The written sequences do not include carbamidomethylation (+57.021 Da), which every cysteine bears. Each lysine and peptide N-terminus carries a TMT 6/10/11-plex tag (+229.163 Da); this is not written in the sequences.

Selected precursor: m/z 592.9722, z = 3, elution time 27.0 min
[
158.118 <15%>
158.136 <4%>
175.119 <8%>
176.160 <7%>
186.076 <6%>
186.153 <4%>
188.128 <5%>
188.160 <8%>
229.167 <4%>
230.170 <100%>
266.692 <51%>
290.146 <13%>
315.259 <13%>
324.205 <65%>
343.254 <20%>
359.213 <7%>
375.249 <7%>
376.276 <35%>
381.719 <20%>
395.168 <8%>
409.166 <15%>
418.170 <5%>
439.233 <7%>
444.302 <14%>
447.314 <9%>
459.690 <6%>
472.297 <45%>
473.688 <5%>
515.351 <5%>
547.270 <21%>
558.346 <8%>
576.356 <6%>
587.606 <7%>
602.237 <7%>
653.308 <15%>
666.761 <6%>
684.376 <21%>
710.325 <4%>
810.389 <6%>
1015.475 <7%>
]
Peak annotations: 376.276 -> y1 +K | 266.692 -> y2++ +R | 324.205 -> y3++ +D | 381.719 -> y4++ +D | 439.233 -> y5++ +D | 547.270 -> y7++ +SE | 653.308 -> y9++ +PD | 343.254 -> b1 +L | 472.297 -> b2 +E | 684.376 -> b4 +PD | 1015.475 -> b7 +SED | 515.351 -> y2-NH3 | 315.259 -> a1 | 444.302 -> a2 | 230.170 -> tag ion
Proposed peptide: LEPDSEDDDRK, 99%
Mods: only the fixed ones | Monoisotopic mass: 1775.8943 Da | Precursor mass error: +0.3 ppm | Share of listed intensity explained: 70% | Bonds covered: 8 of 10 | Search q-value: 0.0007 | From protein: Unconventional myosin-XVIIIa (Myo18a, A0A4Y5WWJ7) | Organism: Mus musculus | Residues the ladder does not order: P3-D4, S5-E6

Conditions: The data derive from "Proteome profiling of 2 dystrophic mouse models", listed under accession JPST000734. The sample material stems from Mus musculus. Proteome profiling of tibialis anterior muscle from wild-type C57BL/6 mice and two dystrophin-deficient Duchenne muscular dystrophy models (mdx and mdx52) at three ages, with three mice per group. Each age was analysed as one TMT10 set containing all three genotypes, then fractionated by peptide isoelectric focusing. Proteolytic enzyme: trypsin. Fragment spectra were generated by HCD and measured on Q Exactive.